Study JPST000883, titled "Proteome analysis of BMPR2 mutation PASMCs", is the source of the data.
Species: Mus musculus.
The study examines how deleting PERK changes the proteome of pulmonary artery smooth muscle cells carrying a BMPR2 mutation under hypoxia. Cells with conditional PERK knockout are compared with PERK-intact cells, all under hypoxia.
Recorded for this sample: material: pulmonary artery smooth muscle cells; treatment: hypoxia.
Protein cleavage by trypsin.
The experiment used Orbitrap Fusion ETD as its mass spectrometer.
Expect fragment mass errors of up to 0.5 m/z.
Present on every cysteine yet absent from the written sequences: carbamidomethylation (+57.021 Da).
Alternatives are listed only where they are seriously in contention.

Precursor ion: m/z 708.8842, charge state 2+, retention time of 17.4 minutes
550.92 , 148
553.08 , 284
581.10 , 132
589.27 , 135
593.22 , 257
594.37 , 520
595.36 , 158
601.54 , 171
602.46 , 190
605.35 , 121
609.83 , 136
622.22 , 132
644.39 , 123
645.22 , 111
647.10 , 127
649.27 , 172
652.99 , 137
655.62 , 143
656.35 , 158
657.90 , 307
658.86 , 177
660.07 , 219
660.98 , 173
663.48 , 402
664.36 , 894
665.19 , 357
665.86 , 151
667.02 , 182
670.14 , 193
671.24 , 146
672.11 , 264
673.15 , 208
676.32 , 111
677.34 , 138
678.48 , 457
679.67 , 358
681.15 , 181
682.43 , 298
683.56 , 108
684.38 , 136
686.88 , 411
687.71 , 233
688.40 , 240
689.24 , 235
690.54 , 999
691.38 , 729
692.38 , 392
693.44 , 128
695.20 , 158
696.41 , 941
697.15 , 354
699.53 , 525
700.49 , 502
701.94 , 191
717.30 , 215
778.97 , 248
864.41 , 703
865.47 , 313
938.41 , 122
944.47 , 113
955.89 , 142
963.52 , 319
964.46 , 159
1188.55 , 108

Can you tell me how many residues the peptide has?
12 residues.

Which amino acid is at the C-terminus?
Residue: arginine (R).

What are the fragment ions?
  589.27 y5
  717.30 y6
  864.41 y7
  963.52 y8
  550.92 y9++
  594.37 y10++
  553.08 b5
  699.53 p-H2O++
  865.47 y7 iso1
  964.46 y8 iso1

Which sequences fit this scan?
* TQSHVFKTELAR | 99%

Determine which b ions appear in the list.
b5.

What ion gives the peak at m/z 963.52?
Ion y8 is the peak at m/z 963.52: the last 8 residues (VFKTELAR), charge 1+.

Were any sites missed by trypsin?
1 skipped, after K7.

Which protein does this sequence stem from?
Calcium-binding and coiled-coil domain-containing protein 1 (Calcoco1, Q8CGU1), residues 445 to 456.